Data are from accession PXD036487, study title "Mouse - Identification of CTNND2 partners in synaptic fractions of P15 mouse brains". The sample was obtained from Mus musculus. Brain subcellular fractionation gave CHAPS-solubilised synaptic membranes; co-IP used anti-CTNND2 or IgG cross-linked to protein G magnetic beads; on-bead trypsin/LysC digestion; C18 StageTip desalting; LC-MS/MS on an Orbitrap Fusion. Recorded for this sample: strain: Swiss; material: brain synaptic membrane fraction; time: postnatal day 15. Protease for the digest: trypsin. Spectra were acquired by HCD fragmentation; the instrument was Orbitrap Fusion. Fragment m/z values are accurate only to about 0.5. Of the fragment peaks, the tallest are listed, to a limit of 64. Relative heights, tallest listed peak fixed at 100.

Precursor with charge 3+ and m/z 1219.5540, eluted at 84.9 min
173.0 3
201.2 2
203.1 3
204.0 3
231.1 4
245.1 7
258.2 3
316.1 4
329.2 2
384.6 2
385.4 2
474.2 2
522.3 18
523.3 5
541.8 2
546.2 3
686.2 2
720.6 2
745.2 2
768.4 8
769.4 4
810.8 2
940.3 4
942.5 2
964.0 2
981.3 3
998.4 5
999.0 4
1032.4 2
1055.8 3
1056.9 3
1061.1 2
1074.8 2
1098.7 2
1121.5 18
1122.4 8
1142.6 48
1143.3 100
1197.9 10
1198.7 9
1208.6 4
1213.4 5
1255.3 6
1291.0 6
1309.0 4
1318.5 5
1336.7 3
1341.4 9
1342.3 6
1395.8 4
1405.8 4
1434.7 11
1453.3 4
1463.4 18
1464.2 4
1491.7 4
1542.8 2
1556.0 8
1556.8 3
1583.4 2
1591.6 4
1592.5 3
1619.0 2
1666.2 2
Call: TEPM(+15.99)AWNETADLGLDIGAQ(+0.98)GEALGYRQDDPSYR - 40% or TEPM(+15.99)AWNETADLGLDIGAQGEALGYRQ(+0.98)DDPSYR - 30% or TEPM(+15.99)AWN(+0.98)ETADLGLDIGAQGEALGYRQDDPSYR - 10%
Positional isomers that this scan does not fully resolve.
Measured neutral mass: 3655.640 Da
Peak annotations under the best match: 1143.3 is y31+++, 1463.4 is y27++, 522.3 is y4, 1197.9 is y22++, 1341.4 is y25++, 523.3 is y4 13C, 231.1 is b2, 999.0 is y18++, 1453.3 is b27++, 546.2 is b5, 203.1 is a2